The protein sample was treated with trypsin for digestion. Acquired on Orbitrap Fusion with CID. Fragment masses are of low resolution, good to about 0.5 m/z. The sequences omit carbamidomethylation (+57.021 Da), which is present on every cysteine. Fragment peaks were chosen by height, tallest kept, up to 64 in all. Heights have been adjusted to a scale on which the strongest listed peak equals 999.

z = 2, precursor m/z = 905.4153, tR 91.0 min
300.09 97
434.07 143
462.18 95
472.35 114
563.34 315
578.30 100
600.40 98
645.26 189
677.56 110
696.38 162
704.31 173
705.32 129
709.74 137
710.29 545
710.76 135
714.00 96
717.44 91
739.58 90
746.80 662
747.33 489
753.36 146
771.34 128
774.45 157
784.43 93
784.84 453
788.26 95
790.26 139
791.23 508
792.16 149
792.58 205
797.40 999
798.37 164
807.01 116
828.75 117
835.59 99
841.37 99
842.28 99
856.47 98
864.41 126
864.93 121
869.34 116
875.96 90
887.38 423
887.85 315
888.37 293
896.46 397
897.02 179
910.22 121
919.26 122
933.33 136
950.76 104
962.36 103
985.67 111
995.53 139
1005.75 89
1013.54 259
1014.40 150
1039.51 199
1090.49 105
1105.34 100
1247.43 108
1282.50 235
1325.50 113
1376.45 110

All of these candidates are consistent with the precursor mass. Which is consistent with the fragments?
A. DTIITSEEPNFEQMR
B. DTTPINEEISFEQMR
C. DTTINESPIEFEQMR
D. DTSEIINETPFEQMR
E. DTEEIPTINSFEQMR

B (DTTPINEEISFEQMR). How many b and y ions does each candidate match? 6 for A, 12 for B, 7 for C, 7 for D and 7 for E.

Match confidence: high, 99%
Ion assignments: {"797.40": "y6", "746.80": "y12++", "710.29": "y5", "896.46": "parent-H2O++", "563.34": "y4", "1013.54": "b9", "1282.50": "y10", "1039.51": "y8", "798.37": "y6 isotope", "1014.40": "b9 isotope", "753.36": "b7-H2O", "434.07": "y3", "995.53": "b9-H2O", "771.34": "b7", "1376.45": "b12", "1247.43": "b11", "300.09": "b3-H2O"}